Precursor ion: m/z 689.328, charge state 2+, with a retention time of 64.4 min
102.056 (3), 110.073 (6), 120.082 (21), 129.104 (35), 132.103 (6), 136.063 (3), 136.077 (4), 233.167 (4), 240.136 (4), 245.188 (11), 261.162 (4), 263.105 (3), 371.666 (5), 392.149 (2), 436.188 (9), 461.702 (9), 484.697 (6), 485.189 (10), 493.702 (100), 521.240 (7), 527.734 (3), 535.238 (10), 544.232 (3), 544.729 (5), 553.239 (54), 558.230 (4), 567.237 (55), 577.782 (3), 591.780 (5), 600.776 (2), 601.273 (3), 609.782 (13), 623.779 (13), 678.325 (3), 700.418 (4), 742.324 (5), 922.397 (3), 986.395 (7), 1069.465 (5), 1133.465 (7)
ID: KEM(ox)AEHEDFLL, firm
Modifications: oxidation on M3 | Chemical formula: C60H92N14O21S | Intensity explained: 64% | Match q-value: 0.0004 | From protein: E3 ubiquitin-protein ligase RNF216 (RNF216, Q9NWF9) | Protein positions: 487-497 | Species: Homo sapiens | Precursor neutral mass: 1376.641 Da | Order not shown by the fragments: K1-H6
Explained peaks: 132.103 y1 | 245.188 y2 | 742.324 b6 | 371.666 b6^2 | 436.188 b7^2 | 986.395 b8 | 493.702 b8^2 | 1133.465 b9 | 567.237 b9^2 | 623.779 b10^2 | 240.136 b2-H2O | 678.325 b6-CH4SO | 922.397 b8-CH4SO | 484.697 b8-H2O^2 | 485.189 b8-NH3^2 | 1069.465 b9-CH4SO | 558.230 b9-H2O^2 | 233.167 internal FL-CO | 261.162 internal FL | 263.105 internal DF | 392.149 internal EDF | 102.056 Imm-E | 110.073 Imm-H | 120.082 Imm-F

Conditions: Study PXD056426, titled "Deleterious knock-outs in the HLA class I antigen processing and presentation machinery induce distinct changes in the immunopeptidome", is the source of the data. This one is from Homo sapiens. Sample preparation did not include digestion with a protease. Mass spectrometer Q Exactive HF, fragmentation HCD.